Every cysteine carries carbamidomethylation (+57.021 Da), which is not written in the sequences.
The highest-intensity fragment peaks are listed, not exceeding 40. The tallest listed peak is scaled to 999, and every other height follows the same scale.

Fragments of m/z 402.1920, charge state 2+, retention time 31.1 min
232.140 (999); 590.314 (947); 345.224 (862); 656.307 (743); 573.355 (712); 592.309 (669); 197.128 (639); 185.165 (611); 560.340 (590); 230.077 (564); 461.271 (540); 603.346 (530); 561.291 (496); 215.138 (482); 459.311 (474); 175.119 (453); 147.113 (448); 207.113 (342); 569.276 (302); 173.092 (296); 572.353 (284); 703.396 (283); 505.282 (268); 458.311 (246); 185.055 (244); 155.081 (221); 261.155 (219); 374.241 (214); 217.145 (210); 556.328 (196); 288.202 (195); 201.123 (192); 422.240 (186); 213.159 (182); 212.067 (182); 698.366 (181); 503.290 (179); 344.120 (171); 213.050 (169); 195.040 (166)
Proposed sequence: FSM(+15.99)AGFK 0.90
Mods: oxidation on M3 | Error: +1.3 ppm | Intensity explained: 17% | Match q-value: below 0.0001 | From protein: AHNAK nucleoprotein (AHNAK, A0A3Q1NE82) | Species: Bos taurus | Neutral mass: 802.369 Da
Assignments:
232.140 (999) <unknown>; 590.314 (947) <unknown>; 345.224 (862) <unknown>; 656.307 (743) <y6+>; 573.355 (712) <unknown>; 592.309 (669) <y6-CH4SO+>; 197.128 (639) <unknown>; 185.165 (611) <unknown>; 560.340 (590) <unknown>; 230.077 (564) <unknown>; 461.271 (540) <unknown>; 603.346 (530) <unknown>; 561.291 (496) <unknown>; 215.138 (482) <unknown>; 459.311 (474) <unknown>; 175.119 (453) <unknown>; 147.113 (448) <y1+>; 207.113 (342) <a2+>; 569.276 (302) <y5+>; 173.092 (296) <unknown>; 572.353 (284) <unknown>; 703.396 (283) <unknown>; 505.282 (268) <unknown>; 458.311 (246) <unknown>; 185.055 (244) <unknown>; 155.081 (221) <unknown>; 261.155 (219) <unknown>; 374.241 (214) <unknown>; 217.145 (210) <unknown>; 556.328 (196) <unknown>; 288.202 (195) <unknown>; 201.123 (192) <unknown>; 422.240 (186) <y4+>; 213.159 (182) <unknown>; 212.067 (182) <unknown>; 698.366 (181) <unknown>; 503.290 (179) <unknown>; 344.120 (171) <unknown>; 213.050 (169) <unknown>; 195.040 (166) <unknown>
Another precursor seems to contribute: DNNLLGR, 2+, precursor 401.21. Ions: 175.119 is y1+, 230.077 is b2+, 232.140 is y2+, 344.120 is b3+, 345.224 is y3+, 458.311 is y4+, 572.353 is y5+

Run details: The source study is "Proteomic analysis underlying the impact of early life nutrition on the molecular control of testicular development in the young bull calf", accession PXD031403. organism=Bos taurus. Conditions of this sample: material: testes parenchyma. Protease for the digest: trypsin. The fragmentation method was HCD, and the measurements were made on Q Exactive.